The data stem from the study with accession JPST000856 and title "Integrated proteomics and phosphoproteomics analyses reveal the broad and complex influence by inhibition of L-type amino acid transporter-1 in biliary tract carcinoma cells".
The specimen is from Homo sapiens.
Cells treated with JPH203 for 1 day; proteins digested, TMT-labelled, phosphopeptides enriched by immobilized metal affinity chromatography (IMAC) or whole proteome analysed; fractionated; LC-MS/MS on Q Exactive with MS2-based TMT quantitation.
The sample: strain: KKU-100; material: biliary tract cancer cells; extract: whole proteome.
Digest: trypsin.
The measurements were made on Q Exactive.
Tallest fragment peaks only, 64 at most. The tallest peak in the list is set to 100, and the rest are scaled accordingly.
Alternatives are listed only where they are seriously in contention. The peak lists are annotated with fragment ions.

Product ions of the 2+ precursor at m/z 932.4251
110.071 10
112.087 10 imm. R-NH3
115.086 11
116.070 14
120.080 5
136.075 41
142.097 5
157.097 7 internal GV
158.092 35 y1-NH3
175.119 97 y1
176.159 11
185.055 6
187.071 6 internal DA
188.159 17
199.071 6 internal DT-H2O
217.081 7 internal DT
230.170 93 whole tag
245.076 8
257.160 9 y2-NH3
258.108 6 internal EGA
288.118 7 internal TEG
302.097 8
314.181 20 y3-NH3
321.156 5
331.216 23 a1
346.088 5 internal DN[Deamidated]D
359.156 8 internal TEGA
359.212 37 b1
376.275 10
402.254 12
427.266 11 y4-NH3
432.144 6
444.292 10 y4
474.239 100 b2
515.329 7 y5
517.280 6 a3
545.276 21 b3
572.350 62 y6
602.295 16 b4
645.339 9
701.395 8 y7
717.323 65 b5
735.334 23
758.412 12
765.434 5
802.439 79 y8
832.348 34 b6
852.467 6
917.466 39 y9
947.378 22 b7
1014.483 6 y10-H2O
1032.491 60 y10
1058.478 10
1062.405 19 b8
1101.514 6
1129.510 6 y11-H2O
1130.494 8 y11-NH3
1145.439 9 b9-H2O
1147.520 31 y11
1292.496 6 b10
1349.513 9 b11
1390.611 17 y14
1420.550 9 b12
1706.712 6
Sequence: [TMT6plex]-EDAGDN[Deamidated]DDTEGAIGVR - secure
Mods: a TMT 6/10/11-plex tag on the N-terminus and deamidation on N6; Theoretical neutral mass: 1862.8333 Da; Error: +1.3 ppm; Share of listed intensity explained: 81%; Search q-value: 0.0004; Protein: Probable ATP-dependent RNA helicase DDX47 (DDX47, Q9H0S4); Residues: 426-441; Protein's organism: Homo sapiens; Precursor neutral mass: 1862.836 Da